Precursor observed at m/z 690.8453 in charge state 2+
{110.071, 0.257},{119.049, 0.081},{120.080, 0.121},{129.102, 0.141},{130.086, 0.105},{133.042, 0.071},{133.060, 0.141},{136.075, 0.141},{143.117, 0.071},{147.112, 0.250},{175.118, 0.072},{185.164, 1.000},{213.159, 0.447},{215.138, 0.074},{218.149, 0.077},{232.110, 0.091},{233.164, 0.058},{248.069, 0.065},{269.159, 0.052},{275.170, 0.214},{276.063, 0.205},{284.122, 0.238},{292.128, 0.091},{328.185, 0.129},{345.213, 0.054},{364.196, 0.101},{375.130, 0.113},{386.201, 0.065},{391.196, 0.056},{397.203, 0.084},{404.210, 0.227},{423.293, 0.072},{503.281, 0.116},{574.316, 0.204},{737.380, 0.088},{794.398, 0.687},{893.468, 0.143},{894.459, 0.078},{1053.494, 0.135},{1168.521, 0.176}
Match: LVDC[+57.0215]VGYAVEGAK (confidence 0.99)
Formula: C60H97N15O20S
Theoretical neutral mass: 1379.6755 Da
Error: +0.4 ppm
Explained intensity: 75%
Backbone bonds with an ion: 11 of 12
Assigned peaks: 147.112 is y1+, 218.149 is y2+, 275.170 is y3+, 404.210 is y4+, 503.281 is y5+, 574.316 is y6+, 737.380 is y7+, 794.398 is y8+, 893.468 is y9+, 1053.494 is y10+, 1168.521 is y11+, 213.159 is b2+, 328.185 is b3+, 129.102 is y1-H2O+, 130.086 is y1-NH3+, 386.201 is y4-H2O+, 185.164 is a2+, 248.069 is internal DC[+57.0215]-CO, 276.063 is internal DC[+57.0215], 292.128 is internal GYA, 375.130 is internal VDC[+57.0215], 391.196 is internal VGYA, 133.042 is imm(C(cam)), 136.075 is imm(Y)

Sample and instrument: Proteins were proteolysed with trypsin. The measurements were made on Q Exactive. Fragment m/z values are singly charged equivalents where a charge could be assigned, and as recorded otherwise.